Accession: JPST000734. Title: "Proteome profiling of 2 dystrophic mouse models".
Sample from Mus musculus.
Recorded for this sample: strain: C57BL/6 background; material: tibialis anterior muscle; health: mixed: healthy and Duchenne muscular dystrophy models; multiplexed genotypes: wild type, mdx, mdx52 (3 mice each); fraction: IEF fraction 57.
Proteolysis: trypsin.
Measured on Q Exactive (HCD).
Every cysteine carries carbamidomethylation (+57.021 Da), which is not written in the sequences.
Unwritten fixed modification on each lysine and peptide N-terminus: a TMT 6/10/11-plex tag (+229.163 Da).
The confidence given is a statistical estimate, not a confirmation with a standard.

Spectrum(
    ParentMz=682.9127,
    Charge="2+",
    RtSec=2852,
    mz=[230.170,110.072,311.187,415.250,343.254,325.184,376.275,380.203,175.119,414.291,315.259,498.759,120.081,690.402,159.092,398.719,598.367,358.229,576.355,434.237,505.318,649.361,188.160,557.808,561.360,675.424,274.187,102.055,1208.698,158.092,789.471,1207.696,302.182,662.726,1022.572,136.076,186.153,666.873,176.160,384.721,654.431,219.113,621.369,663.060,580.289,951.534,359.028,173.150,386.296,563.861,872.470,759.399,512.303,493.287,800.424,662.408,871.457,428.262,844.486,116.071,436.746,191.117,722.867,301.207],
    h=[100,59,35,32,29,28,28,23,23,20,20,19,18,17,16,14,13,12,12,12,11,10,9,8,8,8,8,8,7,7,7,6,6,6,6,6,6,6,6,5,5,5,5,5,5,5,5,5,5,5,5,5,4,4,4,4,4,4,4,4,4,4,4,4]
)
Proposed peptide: LAFEVAEK (confidence 0.99)
PTMs: only the fixed ones | Calculated monoisotopic mass: 1363.8117 Da | Error: -0.6 ppm | Share of listed intensity explained: 39% | Bond coverage: 7 of 7 | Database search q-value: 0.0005 | Protein: MICAL-like protein 1 (Micall1, Q8BGT6) | Location: 65-72 | Organism: Mus musculus | Measured neutral mass: 1363.811 Da | Residues the ladder does not order: none
Peak annotations: Imm-E (102.055); Imm-F (120.081); tag ion (230.170); a1 (315.259); b1 (343.254); y1 (376.275); a2 (386.296); b2 (414.291); y2 (505.318); b3 (561.360); y3 (576.355); a4 (662.408); y4 (675.424); b4 (690.402); b5 (789.471); y6 (951.534); y7 (1022.572)